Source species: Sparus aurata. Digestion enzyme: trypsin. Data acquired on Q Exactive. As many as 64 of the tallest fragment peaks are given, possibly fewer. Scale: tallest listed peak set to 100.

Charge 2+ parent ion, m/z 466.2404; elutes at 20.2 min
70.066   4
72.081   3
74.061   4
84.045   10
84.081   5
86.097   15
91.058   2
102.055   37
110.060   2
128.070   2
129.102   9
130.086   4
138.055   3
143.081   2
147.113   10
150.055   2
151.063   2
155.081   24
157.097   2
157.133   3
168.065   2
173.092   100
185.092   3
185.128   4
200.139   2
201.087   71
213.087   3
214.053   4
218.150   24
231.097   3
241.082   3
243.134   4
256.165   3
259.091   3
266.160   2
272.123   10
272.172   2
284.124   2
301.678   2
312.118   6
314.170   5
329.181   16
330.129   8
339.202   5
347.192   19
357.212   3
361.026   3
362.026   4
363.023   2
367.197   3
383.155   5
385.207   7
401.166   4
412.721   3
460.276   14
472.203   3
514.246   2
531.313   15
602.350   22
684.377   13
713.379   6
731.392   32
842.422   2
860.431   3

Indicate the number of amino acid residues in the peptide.
The peptide has 9 residues.

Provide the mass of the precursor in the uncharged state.
930.466 Da [(m/z − 1.00728) × 2].

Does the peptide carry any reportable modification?
No reportable modification.

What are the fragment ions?
147.113 -> y1 +K; 218.150 -> y2 +A; 347.192 -> y3 +E; 460.276 -> y4 +I; 531.313 -> y5 +A; 266.160 -> y5 2+; 602.350 -> y6 +A; 301.678 -> y6 2+; 731.392 -> y7 +E; 860.431 -> y8 +E; 201.087 -> b2 +AE; 330.129 -> b3 +E; 401.166 -> b4 +A; 472.203 -> b5 +A; 129.102 -> y1-H2O; 130.086 -> y1-NH3; 200.139 -> y2-H2O; 329.181 -> y3-H2O; 713.379 -> y7-H2O; 842.422 -> y8-H2O; 312.118 -> b3-H2O; 383.155 -> b4-H2O; 173.092 -> a2; 143.081 -> AA internal; 157.133 -> AI-CO internal; 185.128 -> AI internal; 231.097 -> EE-CO internal; 241.082 -> EE-H2O internal; 243.134 -> IE internal; 256.165 -> AAI internal; 259.091 -> EE internal; 272.123 -> EAA internal; 314.170 -> AIE internal; 385.207 -> EAAI internal; 84.045 -> Imm-E-H2O; 84.081 -> Imm-K-NH3; 86.097 -> Imm-L/I; 102.055 -> Imm-E

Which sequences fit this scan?
AEEAAIEAK
Match probability: 0.99

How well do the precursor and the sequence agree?
Calculated m/z 466.2402 implies an error of +0.5 ppm.

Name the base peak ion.
m/z 173.092 represents a2, namely the first 2 residues (AE), charge 1+, minus CO.

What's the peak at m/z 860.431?
Assignment for m/z 860.431: y8, i.e. the last 8 residues (EEAAIEAK), charge 1+.

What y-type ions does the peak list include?
y1, y2, y3, y4, y5, y6, y7 and y8.